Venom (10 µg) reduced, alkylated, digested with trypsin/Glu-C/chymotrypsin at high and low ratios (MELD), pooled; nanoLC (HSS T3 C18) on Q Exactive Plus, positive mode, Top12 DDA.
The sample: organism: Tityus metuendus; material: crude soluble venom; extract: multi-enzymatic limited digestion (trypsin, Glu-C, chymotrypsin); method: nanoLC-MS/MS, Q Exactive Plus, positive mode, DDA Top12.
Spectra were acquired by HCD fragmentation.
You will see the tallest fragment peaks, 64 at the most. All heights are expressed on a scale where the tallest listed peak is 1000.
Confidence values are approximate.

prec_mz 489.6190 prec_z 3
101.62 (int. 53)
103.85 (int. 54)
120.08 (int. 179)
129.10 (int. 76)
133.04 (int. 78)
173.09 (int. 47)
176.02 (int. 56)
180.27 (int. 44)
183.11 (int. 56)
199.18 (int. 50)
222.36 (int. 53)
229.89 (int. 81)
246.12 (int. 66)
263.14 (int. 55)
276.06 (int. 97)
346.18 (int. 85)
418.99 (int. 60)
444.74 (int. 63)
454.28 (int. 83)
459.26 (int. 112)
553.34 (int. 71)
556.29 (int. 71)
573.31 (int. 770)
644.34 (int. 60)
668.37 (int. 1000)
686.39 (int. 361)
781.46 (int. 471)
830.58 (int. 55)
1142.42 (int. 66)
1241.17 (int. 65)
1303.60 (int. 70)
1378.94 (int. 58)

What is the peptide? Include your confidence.
RVPTVDIINLNGR (prob. 99%)

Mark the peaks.
120.08 is b2-17^2, 346.18 is y3, 454.28 is b4, 459.26 is y4, 553.34 is b5, 556.29 is y5-17, 573.31 is y5, 668.37 is b6, 686.39 is y6, 781.46 is b7

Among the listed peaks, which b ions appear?
b4, b5, b6 and b7.

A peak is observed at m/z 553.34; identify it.
m/z 553.34 is due to b5, that is, the first 5 residues (RVPTV), charge 1+.

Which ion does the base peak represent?
The m/z 668.37 peak is b6, meaning the first 6 residues (RVPTVD), charge 1+.

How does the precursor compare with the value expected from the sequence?
Calculated m/z 489.6194 implies an error of -0.9 ppm.